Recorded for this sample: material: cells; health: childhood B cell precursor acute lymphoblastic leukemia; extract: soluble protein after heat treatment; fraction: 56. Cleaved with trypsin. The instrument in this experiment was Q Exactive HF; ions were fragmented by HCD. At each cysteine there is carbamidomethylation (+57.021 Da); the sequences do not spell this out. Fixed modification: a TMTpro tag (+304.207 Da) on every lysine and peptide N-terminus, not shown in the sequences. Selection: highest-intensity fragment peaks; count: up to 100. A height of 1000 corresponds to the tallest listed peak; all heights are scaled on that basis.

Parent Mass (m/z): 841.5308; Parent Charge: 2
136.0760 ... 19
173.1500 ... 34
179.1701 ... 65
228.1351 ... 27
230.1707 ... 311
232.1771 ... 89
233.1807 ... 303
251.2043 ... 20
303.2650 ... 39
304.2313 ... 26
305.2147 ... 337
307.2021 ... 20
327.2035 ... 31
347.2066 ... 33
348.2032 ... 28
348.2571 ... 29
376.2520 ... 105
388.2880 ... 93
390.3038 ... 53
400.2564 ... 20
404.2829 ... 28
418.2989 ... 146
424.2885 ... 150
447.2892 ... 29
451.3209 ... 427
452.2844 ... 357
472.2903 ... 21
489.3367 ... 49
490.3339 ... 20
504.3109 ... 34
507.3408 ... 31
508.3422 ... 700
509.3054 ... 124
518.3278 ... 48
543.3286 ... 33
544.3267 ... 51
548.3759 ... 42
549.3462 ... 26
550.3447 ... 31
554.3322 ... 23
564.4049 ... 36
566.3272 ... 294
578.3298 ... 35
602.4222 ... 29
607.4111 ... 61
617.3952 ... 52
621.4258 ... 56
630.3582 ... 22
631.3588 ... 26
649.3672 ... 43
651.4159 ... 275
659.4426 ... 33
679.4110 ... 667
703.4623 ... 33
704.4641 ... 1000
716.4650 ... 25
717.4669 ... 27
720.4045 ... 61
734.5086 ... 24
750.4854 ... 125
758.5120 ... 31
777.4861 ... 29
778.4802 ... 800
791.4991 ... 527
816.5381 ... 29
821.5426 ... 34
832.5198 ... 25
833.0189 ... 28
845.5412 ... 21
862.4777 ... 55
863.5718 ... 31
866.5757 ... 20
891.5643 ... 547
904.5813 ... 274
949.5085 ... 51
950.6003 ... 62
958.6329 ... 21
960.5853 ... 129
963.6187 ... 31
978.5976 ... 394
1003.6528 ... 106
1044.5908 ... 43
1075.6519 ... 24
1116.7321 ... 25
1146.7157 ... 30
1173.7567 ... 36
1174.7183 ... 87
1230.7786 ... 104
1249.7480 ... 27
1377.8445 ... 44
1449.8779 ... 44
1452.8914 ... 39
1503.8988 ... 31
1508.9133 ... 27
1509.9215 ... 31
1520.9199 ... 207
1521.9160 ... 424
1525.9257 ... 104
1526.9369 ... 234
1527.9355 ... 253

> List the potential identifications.
FGGLVLSPVGK, 0.99

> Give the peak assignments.
228.1351 = internal-GGL, 305.2147 = intact tag, 327.2035 = internal-GGLV, 424.2885 = a1, 451.3209 = y1, 452.2844 = b1, 490.3339 = y2-H2O, 508.3422 = y2, 509.3054 = b2, 566.3272 = b3, 607.4111 = y3, 651.4159 = a4, 679.4110 = b4, 704.4641 = y4, 750.4854 = a5, 778.4802 = b5, 791.4991 = y5, 832.5198 = precursor-H2O 2+, 833.0189 = precursor-NH3 2+, 863.5718 = a6, 891.5643 = b6, 904.5813 = y6, 950.6003 = a7, 960.5853 = b7-H2O, 978.5976 = b7, 1003.6528 = y7, 1075.6519 = b8, 1116.7321 = y8, 1146.7157 = a9, 1173.7567 = y9, 1174.7183 = b9, 1230.7786 = y10

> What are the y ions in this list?
y1, y2, y3, y4, y5, y6, y7, y8, y9 and y10.

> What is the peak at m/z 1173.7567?
The ion y9 accounts for m/z 1173.7567: the last 9 residues (GLVLSPVGK), charge 1+.

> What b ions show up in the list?
b1, b2, b3, b4, b5, b6, b7, b8 and b9.